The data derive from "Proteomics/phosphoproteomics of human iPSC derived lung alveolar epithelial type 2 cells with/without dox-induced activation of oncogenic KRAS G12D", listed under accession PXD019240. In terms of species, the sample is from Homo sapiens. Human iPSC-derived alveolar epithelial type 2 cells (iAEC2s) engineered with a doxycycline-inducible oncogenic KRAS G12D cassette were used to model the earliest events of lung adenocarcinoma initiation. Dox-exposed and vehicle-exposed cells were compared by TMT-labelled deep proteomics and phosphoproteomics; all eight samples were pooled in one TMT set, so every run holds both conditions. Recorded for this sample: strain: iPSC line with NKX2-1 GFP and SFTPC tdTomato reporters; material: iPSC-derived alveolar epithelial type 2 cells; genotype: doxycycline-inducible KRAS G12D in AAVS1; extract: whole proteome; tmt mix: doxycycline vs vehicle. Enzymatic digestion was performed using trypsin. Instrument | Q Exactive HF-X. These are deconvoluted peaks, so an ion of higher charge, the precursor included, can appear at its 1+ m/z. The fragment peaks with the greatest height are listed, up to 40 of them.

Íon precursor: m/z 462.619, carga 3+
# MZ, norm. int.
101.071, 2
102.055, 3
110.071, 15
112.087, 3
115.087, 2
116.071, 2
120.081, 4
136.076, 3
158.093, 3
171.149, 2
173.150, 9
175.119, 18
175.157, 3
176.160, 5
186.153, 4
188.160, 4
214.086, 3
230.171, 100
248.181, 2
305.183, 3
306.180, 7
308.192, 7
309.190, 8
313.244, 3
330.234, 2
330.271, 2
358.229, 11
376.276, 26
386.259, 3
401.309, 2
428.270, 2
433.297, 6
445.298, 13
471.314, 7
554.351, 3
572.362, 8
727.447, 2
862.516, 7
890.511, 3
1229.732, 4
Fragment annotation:
* 175.119 = y_1
* 358.229 = b_1
* 471.314 = b_2
* 572.362 = b_3
* 158.093 = y_1-NH3
* 554.351 = b_3-H2O
* 330.234 = a_1
* 101.071 = immonium Q
* 102.055 = immonium E
* 112.087 = immonium R-NH3
* 230.171 = intact tag
Best hit: [TMT6plex]-QLTLEQLRR, 0.98
Molecular formula: C57[13C]4H109N18[15N]O17 | Theoretical neutral mass: 1384.8353 Da | Intensity explained: 51% | Taxon: Homo sapiens | Measured neutral mass: 1384.835 Da | Order taken from the database: L4-R8